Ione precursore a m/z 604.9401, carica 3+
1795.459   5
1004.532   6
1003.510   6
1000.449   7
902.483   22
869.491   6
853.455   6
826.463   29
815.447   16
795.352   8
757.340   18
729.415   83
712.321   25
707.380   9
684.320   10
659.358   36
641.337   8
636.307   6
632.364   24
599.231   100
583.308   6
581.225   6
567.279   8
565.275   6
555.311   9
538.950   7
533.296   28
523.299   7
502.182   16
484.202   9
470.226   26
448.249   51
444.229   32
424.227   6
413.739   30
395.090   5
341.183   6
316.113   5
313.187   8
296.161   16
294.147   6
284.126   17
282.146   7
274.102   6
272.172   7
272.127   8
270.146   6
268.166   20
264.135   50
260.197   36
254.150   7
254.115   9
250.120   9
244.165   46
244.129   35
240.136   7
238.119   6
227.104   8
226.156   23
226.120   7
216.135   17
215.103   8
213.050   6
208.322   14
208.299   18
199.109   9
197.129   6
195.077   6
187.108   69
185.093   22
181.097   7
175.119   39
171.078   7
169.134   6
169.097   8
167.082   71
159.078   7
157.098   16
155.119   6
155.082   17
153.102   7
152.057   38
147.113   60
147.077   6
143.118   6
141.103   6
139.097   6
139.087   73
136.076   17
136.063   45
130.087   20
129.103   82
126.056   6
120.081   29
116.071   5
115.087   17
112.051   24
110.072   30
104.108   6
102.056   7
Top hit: PPSSDDITSGVSKMS[Phospho]PK
Confidence in the match: fairly high, 95%
Close rivals: -
Modifications: phosphorylation on S15; Formula: C72H122N19O31PS; Precursor error: -1.5 ppm; Cleavages seen: 9 of 16; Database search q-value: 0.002; Source protein: Ubiquitin-like protein smt3 (NCU05262, Q7S8C3); Residues: 3-19; Species: Neurospora crassa
What each peak is:
- 129.103: y1-H2O
- 130.087: y1-NH3
- 147.113: y1
- 157.098: y3-H3PO4^2+
- 226.120: int(SGV-H2O)
- 226.156: y2-H2O
- 244.129: int(SGV)
- 244.165: y2
- 254.150: a3
- 264.135: b3-H2O
- 282.146: b3
- 313.187: y3-H3PO4
- 444.229: y4-H3PO4
- 484.202: b5
- 502.182: int(PSSDD)
- 581.225: b6-H2O
- 599.231: b6
- 636.307: b13^2+
- 659.358: y6-H3PO4
- 684.320: a7
- 712.321: b7
- 757.340: y6
- 795.352: b8-H2O
- 815.447: y8-H3PO4
- 902.483: y9-H3PO4
- 1000.449: y9
- 1003.510: y10-H3PO4

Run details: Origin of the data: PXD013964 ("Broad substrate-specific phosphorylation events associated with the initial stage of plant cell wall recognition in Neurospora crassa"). The sample was prepared from Neurospora crassa. The protease here was trypsin. MS instrument: Q Exactive.